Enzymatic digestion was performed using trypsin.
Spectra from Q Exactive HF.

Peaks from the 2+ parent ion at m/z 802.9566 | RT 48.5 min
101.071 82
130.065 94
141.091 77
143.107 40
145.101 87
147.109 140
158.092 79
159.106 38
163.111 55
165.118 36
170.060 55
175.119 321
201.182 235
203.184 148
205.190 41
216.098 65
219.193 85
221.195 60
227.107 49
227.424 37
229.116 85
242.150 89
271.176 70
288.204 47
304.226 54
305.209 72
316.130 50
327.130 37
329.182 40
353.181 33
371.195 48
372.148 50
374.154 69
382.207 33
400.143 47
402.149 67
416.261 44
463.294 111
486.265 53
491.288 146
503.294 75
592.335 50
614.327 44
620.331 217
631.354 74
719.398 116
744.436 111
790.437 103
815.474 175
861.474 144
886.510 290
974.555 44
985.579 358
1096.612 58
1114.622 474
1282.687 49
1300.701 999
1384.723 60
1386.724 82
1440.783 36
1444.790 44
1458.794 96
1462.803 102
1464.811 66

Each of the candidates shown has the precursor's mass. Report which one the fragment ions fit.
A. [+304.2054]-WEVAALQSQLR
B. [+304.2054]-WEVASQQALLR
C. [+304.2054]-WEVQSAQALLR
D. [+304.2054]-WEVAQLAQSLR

Choice A ([+304.2054]-WEVAALQSQLR). Series b and y, matched ions: 16 for A, 10 for B, 8 for C and 11 for D.

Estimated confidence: very strong
Matched peaks:
* 101.071 = Imm-Q
* 158.092 = y1-NH3
* 175.119 = y1
* 216.098 = int QS
* 242.150 = int LQ
* 271.176 = y2-NH3
* 288.204 = y2
* 329.182 = int LQS
* 371.195 = int EVAA
* 416.261 = y3
* 463.294 = a1
* 486.265 = y4-NH3
* 491.288 = b1
* 503.294 = y4
* 592.335 = a2
* 614.327 = y5-NH3
* 620.331 = b2
* 631.354 = y5
* 719.398 = b3
* 744.436 = y6
* 790.437 = b4
* 815.474 = y7
* 861.474 = b5
* 886.510 = y8
* 974.555 = b6
* 985.579 = y9
* 1096.612 = y10-H2O
* 1114.622 = y10
* 1300.701 = b9-NH3